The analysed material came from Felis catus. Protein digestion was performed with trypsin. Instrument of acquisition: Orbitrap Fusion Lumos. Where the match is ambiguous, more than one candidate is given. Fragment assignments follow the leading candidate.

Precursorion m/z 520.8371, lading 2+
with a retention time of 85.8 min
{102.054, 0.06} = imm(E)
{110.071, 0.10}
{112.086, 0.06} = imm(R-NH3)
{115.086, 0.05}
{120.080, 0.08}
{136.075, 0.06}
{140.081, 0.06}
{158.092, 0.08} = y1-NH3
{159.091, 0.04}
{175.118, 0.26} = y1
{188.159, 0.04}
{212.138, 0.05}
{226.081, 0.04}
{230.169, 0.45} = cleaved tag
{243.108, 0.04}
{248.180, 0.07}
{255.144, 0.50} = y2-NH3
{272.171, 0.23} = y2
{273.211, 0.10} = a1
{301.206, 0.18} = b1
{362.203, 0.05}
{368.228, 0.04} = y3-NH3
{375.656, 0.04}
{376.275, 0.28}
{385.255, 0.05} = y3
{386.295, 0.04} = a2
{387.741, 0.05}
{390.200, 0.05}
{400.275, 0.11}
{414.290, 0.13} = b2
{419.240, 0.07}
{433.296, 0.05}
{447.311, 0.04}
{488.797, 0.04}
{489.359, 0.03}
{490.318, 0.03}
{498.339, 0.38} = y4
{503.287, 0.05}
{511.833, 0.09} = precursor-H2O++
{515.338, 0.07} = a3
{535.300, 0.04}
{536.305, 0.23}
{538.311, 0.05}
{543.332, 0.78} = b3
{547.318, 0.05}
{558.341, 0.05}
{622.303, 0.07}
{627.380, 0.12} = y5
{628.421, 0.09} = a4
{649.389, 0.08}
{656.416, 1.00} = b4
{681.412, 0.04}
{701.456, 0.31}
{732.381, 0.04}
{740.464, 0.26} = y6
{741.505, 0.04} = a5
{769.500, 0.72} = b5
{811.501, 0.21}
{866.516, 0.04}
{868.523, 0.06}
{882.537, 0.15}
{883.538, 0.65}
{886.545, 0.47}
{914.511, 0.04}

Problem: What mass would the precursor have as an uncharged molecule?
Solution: The value is 1039.660 Da, the product of (m/z − 1.00728) and 2.

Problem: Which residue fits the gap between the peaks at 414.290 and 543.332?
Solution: Here the gap is 129.042, a match for glutamate (E) with its residue mass of 129.043.

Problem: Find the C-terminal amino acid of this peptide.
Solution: R = arginine.

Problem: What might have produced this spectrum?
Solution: (+229.16)-ALEIIPR (prob. 99%)